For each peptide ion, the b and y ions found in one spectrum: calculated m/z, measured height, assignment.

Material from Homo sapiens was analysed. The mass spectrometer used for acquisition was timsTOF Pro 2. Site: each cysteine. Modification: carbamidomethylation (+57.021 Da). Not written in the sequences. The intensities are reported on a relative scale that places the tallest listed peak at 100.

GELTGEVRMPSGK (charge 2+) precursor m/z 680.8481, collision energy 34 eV
291.166	93	y3
300.155	63	b3
388.219	47	y4
401.203	85	b4
519.260	71	y5
587.267	49	b6
675.361	42	y6
686.336	50	b7
774.429	41	y7
842.437	75	b8
903.472	17	y8
960.493	71	y9
973.477	100	b9
1061.541	51	y10
1157.562	37	b11
1174.625	44	y11
1214.583	64	b12

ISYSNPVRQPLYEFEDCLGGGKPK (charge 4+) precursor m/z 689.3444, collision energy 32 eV
543.325	69	y6
750.345	55	y13²⁺
761.383	68	b7
774.396	95	b13²⁺
816.440	36	y8
847.930	53	b14²⁺
919.443	99	y16²⁺
931.467	100	y9
1045.542	42	b9
1060.509	45	y10
1207.578	38	y11

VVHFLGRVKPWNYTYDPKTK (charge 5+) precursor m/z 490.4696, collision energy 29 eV
248.160	38	y2
376.255	43	y3
473.308	100	y4
483.271	42	b4
588.335	28	y5
660.390	29	b11²⁺
751.398	38	y6
798.944	44	b13²⁺
849.467	34	b14²⁺
852.446	38	y7
1036.641	23	b9

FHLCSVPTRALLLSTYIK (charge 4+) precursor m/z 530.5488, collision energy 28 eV
285.135	27	b2
398.219	32	b3
524.308	18	y4
558.249	42	b4
585.298	60	b10²⁺
611.340	38	y5
639.893	39	y11²⁺
641.840	50	b11²⁺
645.281	32	b5
688.419	63	y12²⁺
698.382	100	b12²⁺
724.424	35	y6
737.953	60	y13²⁺
744.350	64	b6
754.924	41	b13²⁺
837.508	44	y7

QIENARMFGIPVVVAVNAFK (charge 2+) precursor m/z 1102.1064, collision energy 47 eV
479.261	87	y4
578.330	79	y5
748.435	100	y7
1043.625	88	y10
1160.588	60	b10

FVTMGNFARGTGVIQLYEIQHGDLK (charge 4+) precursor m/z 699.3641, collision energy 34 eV
247.144	71	b2
285.156	79	y5²⁺
349.185	46	y6²⁺
405.727	77	y7²⁺
569.304	48	y5
608.322	57	y10²⁺
697.363	38	y6
810.447	38	y7
885.973	66	y16²⁺
939.489	100	y8
1102.553	43	y9
1215.637	50	y10
1338.662	6	b13
1343.695	26	y11

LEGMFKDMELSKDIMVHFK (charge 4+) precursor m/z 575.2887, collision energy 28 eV
243.134	59	b2
530.309	35	y4
552.797	100	y9²⁺
578.264	89	b5
641.296	61	b11²⁺
661.349	43	y5
774.433	31	y6
796.894	49	y13²⁺
889.460	36	y7
934.476	28	y15²⁺
1017.555	39	y8